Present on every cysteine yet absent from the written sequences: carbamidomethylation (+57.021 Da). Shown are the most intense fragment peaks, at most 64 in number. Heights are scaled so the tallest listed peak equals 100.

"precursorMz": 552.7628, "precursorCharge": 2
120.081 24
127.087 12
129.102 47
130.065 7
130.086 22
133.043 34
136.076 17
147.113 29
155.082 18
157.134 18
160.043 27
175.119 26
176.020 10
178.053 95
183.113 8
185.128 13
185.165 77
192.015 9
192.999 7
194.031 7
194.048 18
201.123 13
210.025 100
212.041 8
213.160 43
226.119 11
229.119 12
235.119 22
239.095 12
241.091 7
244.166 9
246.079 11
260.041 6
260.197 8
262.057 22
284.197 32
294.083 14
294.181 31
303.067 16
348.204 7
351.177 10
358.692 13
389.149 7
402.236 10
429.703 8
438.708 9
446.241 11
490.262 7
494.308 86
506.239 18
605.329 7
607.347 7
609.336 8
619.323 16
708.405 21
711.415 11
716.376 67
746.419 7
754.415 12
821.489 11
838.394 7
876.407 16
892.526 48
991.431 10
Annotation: imm(C(cam)) 133.043; y1 175.119; a2 201.123; b2 229.119; y6(2+) 358.692; b3 389.149; y7-18(2+) 429.703; y7(2+) 438.708; y4 506.239; y5 619.323; y6 716.376; y7 876.407; y8 991.431
Candidate peptides:
- LDCPLAMER (confidence 99%)
Precursor mass error: +0.6 ppm | Precursor neutral mass: 1103.511 Da | Residues whose order the peaks leave open: A6-E8
Further peaks fit a co-eluting peptide: LVAIVDPHIK [z=2] - y1 147.113; b2 213.160; y2 260.197; b3 284.197; y4 494.308; y5 609.336; y6 708.405; y7 821.489; y8 892.526

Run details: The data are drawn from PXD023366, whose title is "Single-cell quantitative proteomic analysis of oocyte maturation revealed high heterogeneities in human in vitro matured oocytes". The sample material stems from Homo sapiens. Single oocytes lysed in RapiGest, reduced with DTT, alkylated with iodoacetamide, digested with trypsin, desalted on StageTips; label-free LC-MS/MS on a Q Exactive HF. The sample: material: oocyte (single cell); time: metaphase II; treatment: in vitro maturation. Digest: trypsin. How were the spectra acquired? On Q Exactive HF, using HCD.